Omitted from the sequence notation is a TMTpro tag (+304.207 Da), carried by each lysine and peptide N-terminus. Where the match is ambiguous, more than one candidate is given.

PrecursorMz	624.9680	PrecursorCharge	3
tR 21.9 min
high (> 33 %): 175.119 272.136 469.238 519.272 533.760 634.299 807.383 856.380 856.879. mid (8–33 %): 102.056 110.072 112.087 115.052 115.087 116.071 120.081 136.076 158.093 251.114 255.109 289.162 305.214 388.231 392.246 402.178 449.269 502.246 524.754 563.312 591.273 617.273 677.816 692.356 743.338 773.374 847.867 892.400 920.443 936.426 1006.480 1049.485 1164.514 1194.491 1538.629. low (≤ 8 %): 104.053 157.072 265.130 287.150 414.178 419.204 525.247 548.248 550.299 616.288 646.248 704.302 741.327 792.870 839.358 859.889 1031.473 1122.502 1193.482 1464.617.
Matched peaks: 102.06 (Imm-E), 104.05 (Imm-M), 112.09 (Imm-R-NH3), 120.08 (Imm-F), 158.09 (y1-NH3+), 175.12 (y1+), 272.14 (y2-NH3+), 289.16 (y2+), 305.21 (whole tag), 388.23 (y3+), 392.25 (b1+), 419.20 (int(FRD)), 449.27 (b2+), 469.24 (y7++), 502.25 (y4-NH3+), 519.27 (y4+), 524.75 (y8-H2O++), 525.25 (y8-NH3++), 533.76 (y8++), 548.25 (int(DEFR)), 563.31 (b3+), 591.27 (y9++), 616.29 (y5-H2O+), 617.27 (y5-NH3+), 634.30 (y5+), 677.82 (b9++), 692.36 (b4+), 704.30 (y11-NH3++), 741.33 (y12++), 743.34 (b10++), 773.37 (y6-NH3+), 792.87 (b11++), 807.38 (b5+), 920.44 (y7-NH3+), 936.43 (b6+), 1049.49 (y8-NH3+), 1164.51 (y9-NH3+), 1464.62 (y12-NH3+)
Candidate: SGNEDEFRDMVNR (confident)
Modified residues: only the fixed ones; Calculated mass: 1871.8757 Da; Precursor mass error: +3.5 ppm; Matched intensity: 69%; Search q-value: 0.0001

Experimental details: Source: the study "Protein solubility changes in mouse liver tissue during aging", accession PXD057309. The sample under study is from Mus musculus. Conditions of this sample: run type: fraction series; material: liver; fraction: 15. The digestion used trypsin. MS/MS on Orbitrap Exploris 480, fragmentation by HCD.